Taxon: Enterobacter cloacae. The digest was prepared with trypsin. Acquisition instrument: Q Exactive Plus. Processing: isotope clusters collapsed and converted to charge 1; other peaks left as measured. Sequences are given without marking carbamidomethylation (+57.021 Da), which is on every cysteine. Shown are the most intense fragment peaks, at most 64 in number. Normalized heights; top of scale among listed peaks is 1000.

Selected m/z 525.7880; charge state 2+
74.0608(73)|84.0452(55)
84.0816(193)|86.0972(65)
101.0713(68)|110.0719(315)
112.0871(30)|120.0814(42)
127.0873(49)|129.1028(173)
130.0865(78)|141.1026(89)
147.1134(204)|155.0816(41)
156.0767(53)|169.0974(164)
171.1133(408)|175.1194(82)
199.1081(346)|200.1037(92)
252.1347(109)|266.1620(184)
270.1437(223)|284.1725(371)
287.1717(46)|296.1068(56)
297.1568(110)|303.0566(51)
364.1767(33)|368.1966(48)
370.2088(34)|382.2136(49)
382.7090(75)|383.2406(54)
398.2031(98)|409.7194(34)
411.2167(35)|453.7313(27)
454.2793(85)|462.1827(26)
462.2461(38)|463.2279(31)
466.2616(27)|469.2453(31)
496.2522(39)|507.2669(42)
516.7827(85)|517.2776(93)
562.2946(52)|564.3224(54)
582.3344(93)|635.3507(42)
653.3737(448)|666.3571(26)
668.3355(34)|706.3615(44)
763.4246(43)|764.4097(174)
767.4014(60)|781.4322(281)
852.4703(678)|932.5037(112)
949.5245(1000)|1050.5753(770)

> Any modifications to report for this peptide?
Modifications to report: none.

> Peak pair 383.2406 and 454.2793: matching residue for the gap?
The gap is 71.0387, which matches alanine (A), residue mass 71.0371.

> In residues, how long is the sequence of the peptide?
10 residues.

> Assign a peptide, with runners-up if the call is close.
1. TPAQAQAVHK - 99%

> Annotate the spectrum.
74.0608 a1 | 84.0452 imm Q-NH3 | 84.0816 imm K-NH3 | 101.0713 imm Q | 110.0719 imm H | 129.1028 y1-H2O | 130.0865 y1-NH3 | 141.1026 internal PA-CO | 147.1134 y1 | 169.0974 internal PA | 171.1133 a2 | 199.1081 b2 | 200.1037 internal AQ | 252.1347 b3-H2O | 266.1620 y2-H2O | 270.1437 b3 | 284.1725 y2 | 297.1568 internal PAQ | 370.2088 a4 | 382.7090 y7-NH3^2+ | 383.2406 y3 | 398.2031 b4 | 454.2793 y4 | 469.2453 b5 | 496.2522 internal PAQAQ | 516.7827 precursor-H2O^2+ | 517.2776 precursor-NH3^2+ | 582.3344 y5 | 653.3737 y6 | 668.3355 b7 | 764.4097 y7-NH3 | 767.4014 b8 | 781.4322 y7 | 852.4703 y8 | 932.5037 y9-NH3 | 949.5245 y9 | 1050.5753 precursor

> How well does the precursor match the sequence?
Calc. m/z 525.7882, error -0.3 ppm.